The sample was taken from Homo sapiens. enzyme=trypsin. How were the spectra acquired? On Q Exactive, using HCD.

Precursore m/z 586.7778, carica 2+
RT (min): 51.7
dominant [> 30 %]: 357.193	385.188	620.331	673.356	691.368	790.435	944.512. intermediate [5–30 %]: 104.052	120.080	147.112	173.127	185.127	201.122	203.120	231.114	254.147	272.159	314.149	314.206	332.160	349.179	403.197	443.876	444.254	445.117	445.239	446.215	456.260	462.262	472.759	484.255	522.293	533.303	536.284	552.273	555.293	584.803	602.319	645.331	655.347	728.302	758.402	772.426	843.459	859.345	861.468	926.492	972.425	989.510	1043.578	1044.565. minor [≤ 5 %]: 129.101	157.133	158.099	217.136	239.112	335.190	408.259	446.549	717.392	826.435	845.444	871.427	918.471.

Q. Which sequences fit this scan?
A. {"SLLMYDDTSK": "99%"}

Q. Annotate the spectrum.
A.
445.239 b(4)
859.345 y(7)
173.127 a(2)
201.122 b(2)
728.302 y(6)
972.425 y(8)
104.052 imm. M
314.206 b(3)
147.112 y(1)
129.101 y(1)-H2O
335.190 y(3)